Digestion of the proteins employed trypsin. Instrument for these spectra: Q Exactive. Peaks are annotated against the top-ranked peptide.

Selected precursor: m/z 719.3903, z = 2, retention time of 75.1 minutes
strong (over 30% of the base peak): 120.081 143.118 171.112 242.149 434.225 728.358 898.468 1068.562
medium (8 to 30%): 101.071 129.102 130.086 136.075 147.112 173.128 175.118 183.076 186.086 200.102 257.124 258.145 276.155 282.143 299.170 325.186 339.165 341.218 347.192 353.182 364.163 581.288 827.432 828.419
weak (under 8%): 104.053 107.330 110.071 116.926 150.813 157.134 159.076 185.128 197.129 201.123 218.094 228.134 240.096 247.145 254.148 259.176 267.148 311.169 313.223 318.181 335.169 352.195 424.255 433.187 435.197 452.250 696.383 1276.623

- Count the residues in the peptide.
  Residue count: 14.

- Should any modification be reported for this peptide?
  No modifications to list.

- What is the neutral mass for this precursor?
  1436.766 Da, from (m/z − 1.00728) × 2.

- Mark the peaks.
  147.112 → y1+
276.155 → y2+
347.192 → y3+
434.225 → y4+
581.288 → y5+
728.358 → y6+
827.432 → y7+
898.468 → y8+
1068.562 → y10+
171.112 → b2+
242.149 → b3+
129.102 → y1-H2O+
130.086 → y1-NH3+
258.145 → y2-H2O+
352.195 → b4-H2O+
353.182 → b4-NH3+
143.118 → a2+
157.134 → LA-CO internal
159.076 → SA internal
185.128 → LA internal
186.086 → QG internal
200.102 → AQ internal
247.145 → VF internal
257.124 → AQG internal
299.170 → QGL internal
318.181 → AVF internal
341.218 → GLAV internal
101.071 → imm Q
120.081 → imm F

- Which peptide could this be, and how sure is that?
    GLAQGLAVFFSAEK (confidence 0.99)

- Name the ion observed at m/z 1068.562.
  m/z 1068.562 is due to y10+, that is, the last 10 residues (GLAVFFSAEK), charge 1+.